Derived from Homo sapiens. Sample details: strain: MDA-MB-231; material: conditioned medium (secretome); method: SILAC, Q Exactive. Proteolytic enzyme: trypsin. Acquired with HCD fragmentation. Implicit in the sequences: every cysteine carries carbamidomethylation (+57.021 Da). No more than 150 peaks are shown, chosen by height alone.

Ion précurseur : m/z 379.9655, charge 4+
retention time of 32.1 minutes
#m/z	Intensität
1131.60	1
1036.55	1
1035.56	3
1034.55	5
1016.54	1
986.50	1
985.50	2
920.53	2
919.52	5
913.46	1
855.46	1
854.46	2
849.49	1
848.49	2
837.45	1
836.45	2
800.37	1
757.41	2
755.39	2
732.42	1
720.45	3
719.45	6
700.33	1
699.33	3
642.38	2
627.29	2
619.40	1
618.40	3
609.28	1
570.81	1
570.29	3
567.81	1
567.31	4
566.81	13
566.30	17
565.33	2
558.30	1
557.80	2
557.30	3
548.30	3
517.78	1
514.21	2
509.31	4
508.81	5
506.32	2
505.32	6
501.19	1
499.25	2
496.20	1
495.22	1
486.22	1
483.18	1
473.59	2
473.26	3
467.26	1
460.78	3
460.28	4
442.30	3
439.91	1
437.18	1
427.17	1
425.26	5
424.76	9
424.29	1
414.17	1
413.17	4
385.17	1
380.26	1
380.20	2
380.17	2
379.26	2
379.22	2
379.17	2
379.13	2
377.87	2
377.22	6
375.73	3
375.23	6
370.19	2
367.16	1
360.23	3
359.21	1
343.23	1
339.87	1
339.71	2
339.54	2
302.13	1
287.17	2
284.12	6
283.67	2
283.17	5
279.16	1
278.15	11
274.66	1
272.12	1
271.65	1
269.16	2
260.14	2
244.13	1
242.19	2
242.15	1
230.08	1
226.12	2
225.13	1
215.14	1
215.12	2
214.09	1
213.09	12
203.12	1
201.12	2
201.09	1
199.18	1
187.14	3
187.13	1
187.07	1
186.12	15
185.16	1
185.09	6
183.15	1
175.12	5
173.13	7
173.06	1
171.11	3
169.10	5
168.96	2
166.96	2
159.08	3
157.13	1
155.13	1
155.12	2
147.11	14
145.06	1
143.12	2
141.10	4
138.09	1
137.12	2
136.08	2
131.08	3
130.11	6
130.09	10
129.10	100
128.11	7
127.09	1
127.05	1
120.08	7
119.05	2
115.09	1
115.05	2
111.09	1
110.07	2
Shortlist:
#1 VTGKPDAETLKVMK - 99%
Molecular formula: C66H117N17O21S
Calculated mass: 1515.8331 Da
Error: -0.1 ppm
Matched intensity: 54%
Bond coverage: 12 of 13
Organism: Homo sapiens
Neutral mass: 1515.833 Da
Marked peaks: 129.10 -> y(1)-H2O | 130.09 -> y(1)-NH3 | 130.11 -> y(1)-H2O isotope | 147.11 -> y(1) | 173.13 -> a(2) | 201.12 -> b(2) | 242.15 -> b(5)^2 | 260.14 -> y(2)-H2O | 269.16 -> internal TGK-H2O | 278.15 -> y(2) | 279.16 -> y(2) isotope | 284.12 -> internal PDA | 287.17 -> internal TGK | 302.13 -> internal AET | 343.23 -> internal TLK | 359.21 -> y(3)-H2O | 360.23 -> y(6)^2 | 377.22 -> y(3) | 377.87 -> y(10)^3 | 413.17 -> internal PDAE | 414.17 -> internal PDAE isotope | 442.30 -> internal TLKV | 473.26 -> y(13)^3 | 473.59 -> y(13)^3 isotope | 505.32 -> y(4) | 506.32 -> y(4) isotope | 514.21 -> internal PDAET | 517.78 -> y(9)^2 | 557.30 -> y(10)-H2O^2 | 557.80 -> y(10)-H2O^2 isotope | 558.30 -> y(10)-H2O^2 2nd isotope | 566.30 -> y(10)^2 | 566.81 -> y(10)^2 isotope | 567.31 -> y(10)^2 2nd isotope | 567.81 -> y(10)^2 3rd isotope | 570.81 -> b(11)^2 | 618.40 -> y(5) | 619.40 -> y(5) isotope | 627.29 -> internal PDAETL | 719.45 -> y(6) | 720.45 -> y(6) isotope | 848.49 -> y(7) | 849.49 -> y(7) isotope | 919.52 -> y(8) | 920.53 -> y(8) isotope | 1016.54 -> y(9)-H2O | 1034.55 -> y(9) | 1035.56 -> y(9) isotope | 1036.55 -> y(9) 2nd isotope | 1131.60 -> y(10)